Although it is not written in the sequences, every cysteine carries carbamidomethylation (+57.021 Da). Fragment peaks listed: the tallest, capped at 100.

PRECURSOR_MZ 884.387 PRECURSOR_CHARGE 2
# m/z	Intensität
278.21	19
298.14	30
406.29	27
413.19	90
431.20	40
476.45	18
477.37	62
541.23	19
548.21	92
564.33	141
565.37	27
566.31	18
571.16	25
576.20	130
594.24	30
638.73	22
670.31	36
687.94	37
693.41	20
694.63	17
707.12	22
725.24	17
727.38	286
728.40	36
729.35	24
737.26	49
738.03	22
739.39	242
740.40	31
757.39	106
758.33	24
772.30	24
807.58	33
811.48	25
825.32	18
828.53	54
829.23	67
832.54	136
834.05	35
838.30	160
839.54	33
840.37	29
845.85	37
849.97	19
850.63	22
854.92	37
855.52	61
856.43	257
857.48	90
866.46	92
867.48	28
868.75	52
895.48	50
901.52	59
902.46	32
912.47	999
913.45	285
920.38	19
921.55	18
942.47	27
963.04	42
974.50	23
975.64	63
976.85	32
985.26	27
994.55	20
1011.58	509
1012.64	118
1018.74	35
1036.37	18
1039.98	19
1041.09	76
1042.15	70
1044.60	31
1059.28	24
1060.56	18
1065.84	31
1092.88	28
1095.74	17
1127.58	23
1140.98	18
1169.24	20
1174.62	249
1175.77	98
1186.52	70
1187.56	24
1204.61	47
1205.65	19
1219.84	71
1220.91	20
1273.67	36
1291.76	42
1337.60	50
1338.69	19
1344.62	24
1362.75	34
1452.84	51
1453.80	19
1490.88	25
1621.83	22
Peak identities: 278.21 y2; 406.29 y3; 477.37 y4; 564.33 y5; 727.38 y6; 855.52 y7; 912.47 y8; 1011.58 y9; 1174.62 y10; 1337.60 y11; 1452.84 y12; 431.20 b3; 594.24 b4; 757.39 b5; 856.43 b6; 913.45 b7; 1204.61 b9; 1362.75 b11; 298.14 b2-H2O; 413.19 b3-H2O; 576.20 b4-H2O; 739.39 b5-H2O; 1186.52 b9-H2O; 1273.67 b10-H2O; 1344.62 b11-H2O; 838.30 b6-H2O or y7-NH3; 565.37 y5 isotope; 728.40 y6 isotope; 740.40 b5-H2O isotope; 758.33 b5 isotope; 857.48 b6 isotope; 1012.64 y9 isotope; 1175.77 y10 isotope; 1205.65 b9 isotope; 1338.69 y11 isotope; 1453.80 y12 isotope
Likeliest peptide: EWDYYVGQYSAQMK
Estimated probability: 99%
Alternatives: -
Modified residues: none
Elemental formula: C81H110N18O25S
Monoisotopic mass: 1766.7610 Da
Matched intensity: 67%
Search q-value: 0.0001
Measured neutral mass: 1766.759 Da
Order not fixed by the main ion series: E1-W2, M13-K14

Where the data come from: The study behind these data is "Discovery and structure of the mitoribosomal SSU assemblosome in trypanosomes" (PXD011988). Organism: Trypanosoma brucei brucei TREU927. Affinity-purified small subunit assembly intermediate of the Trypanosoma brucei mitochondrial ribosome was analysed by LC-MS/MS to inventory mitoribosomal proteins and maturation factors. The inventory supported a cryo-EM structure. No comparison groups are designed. The sample: strain: TREU927; material: affinity-purified mitoribosomal small subunit assembly intermediate. The sample was digested using trypsin. Instrument: LTQ Orbitrap Elite. MS2 resolution: low (0.5 m/z tolerance).